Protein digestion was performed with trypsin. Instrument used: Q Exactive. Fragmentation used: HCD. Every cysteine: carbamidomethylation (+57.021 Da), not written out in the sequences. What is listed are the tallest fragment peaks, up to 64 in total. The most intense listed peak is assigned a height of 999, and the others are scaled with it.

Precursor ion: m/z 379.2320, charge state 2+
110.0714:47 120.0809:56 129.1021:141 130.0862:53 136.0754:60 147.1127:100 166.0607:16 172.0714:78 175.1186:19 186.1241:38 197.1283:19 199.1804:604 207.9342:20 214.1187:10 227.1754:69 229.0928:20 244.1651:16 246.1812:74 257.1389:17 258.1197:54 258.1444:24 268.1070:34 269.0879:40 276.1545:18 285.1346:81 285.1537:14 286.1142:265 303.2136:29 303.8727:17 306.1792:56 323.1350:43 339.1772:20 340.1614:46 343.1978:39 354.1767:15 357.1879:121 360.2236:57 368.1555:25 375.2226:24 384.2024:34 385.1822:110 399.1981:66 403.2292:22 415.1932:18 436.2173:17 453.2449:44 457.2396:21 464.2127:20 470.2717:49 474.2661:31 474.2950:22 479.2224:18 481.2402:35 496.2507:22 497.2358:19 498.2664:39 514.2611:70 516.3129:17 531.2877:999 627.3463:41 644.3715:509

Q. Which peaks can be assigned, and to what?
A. {"147.1127": "y1 +K", "246.1812": "y2 +V", "360.2236": "y3 +N", "474.2661": "y4 +N", "531.2877": "y5 +G", "644.3715": "y6 +I", "227.1754": "b2 +II", "129.1021": "y1-H2O", "130.0862": "y1-NH3", "343.1978": "y3-NH3", "457.2396": "y4-NH3", "514.2611": "y5-NH3", "627.3463": "y6-NH3", "199.1804": "a2", "172.0714": "int(GN)", "186.1241": "int(NV-CO)", "214.1187": "int(NV)", "229.0928": "int(NN)", "285.1537": "int(IGN)", "286.1142": "int(GNN)", "385.1822": "int(GNNV)", "399.1981": "int(IGNN)"}

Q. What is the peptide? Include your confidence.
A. IIGNNVK (confidence 0.99)